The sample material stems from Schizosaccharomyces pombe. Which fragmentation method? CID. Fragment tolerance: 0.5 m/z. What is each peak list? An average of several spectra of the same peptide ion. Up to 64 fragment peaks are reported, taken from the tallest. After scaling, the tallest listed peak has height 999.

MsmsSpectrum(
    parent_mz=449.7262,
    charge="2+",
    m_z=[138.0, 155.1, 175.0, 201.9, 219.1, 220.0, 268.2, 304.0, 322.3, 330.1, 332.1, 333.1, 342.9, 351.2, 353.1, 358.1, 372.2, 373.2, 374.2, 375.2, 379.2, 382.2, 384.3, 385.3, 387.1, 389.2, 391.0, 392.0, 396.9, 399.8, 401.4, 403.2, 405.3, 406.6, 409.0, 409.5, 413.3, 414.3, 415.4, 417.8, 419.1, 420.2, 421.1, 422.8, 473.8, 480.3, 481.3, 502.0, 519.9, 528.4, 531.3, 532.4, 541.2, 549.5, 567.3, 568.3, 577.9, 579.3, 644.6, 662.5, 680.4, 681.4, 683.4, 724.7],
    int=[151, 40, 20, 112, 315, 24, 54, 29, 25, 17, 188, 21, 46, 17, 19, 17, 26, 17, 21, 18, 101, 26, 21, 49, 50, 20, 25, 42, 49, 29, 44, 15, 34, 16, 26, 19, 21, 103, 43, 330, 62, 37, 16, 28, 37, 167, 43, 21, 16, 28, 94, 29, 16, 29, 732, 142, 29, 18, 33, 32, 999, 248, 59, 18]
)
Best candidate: AM(ox)ISTGFR (confident)
Modified residues: oxidation on M2
Molecular formula: C38H63N11O12S
Explained intensity: 59%
Backbone bonds with an ion: 6 of 7
Protein match: Multifunctional protein ura1 (ura1, Q09794)
Residues the ladder does not order: F7-R8
Peak labels: 219.1 = b2; 322.3 = y2; 332.1 = b3; 379.2 = y3; 414.3 = y7^2; 480.3 = y4; 481.3 = y4 M+1; 567.3 = y5; 568.3 = y5 M+1; 680.4 = y6; 681.4 = y6 M+1